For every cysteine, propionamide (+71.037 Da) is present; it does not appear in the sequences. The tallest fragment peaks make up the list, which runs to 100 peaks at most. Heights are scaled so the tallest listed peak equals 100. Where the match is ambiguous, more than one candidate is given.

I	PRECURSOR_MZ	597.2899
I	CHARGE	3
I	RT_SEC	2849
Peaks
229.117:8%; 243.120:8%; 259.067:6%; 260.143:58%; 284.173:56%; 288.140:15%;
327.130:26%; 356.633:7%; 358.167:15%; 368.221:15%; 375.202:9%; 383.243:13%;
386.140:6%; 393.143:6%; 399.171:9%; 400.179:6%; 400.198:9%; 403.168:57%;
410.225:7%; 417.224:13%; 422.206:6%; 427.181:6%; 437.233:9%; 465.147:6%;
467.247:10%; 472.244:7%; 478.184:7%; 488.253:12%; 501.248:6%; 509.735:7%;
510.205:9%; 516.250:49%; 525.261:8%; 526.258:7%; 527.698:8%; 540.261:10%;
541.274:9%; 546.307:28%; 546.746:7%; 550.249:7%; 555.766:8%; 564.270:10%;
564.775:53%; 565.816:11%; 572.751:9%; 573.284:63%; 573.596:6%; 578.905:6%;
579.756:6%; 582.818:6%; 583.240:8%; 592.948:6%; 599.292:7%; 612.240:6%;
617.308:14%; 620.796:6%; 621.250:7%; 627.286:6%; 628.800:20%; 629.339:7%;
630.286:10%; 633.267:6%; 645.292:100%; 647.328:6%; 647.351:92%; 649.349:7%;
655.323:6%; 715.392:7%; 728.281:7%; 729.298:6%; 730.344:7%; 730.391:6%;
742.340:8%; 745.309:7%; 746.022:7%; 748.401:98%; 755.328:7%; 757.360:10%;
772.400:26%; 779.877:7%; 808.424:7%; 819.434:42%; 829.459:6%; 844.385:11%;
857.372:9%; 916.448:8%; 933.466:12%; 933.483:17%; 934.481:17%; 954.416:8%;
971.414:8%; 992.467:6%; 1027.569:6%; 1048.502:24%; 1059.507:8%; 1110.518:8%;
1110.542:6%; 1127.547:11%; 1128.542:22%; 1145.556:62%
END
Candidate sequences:
  CIDLEPDNATTYVHK, high
Mods: only the fixed ones
Elemental formula: C77H120N20O27S
Monoisotopic mass: 1788.8352 Da
Backbone bonds with an ion: 12 of 14
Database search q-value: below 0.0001
Protein: Mitochondrial import receptor subunit TOM70 (TOMM70, O94826)
Species: Homo sapiens
Neutral mass: 1788.848 Da
Order taken from the database: C1-I2, H14-K15
Labelled peaks:
- 229.12: int. ID
- 260.14: a2
- 284.17: y2
- 288.14: b2
- 327.13: int. PDN
- 383.24: y3
- 400.20: int. YVH
- 403.17: b3
- 410.23: y7^2
- 467.25: y8^2
- 488.25: a4
- 501.25: int. TYVH
- 516.25: b4
- 546.31: y4
- 564.27: y10-H2O^2
- 564.78: y10-NH3^2
- 573.28: y10^2
- 627.29: b5-H2O
- 628.80: y11-H2O^2
- 629.34: y5-H2O
- 645.29: b5
- 647.35: y5
- 730.39: y6-H2O
- 742.34: b6
- 748.40: y6
- 819.43: y7
- 857.37: b7
- 916.45: y8-NH3
- 933.48: y8
- 934.48: y8 13C
- 971.41: b8
- 1048.50: y9
- 1127.55: y10-H2O
- 1128.54: y10-NH3
- 1145.56: y10

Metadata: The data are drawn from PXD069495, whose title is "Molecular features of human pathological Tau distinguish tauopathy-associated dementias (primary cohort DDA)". Organism of origin: Homo sapiens. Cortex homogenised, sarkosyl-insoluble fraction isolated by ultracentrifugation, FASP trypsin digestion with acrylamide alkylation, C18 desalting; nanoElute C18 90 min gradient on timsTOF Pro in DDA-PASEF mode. The protease used was trypsin. The data come from timsTOF Pro.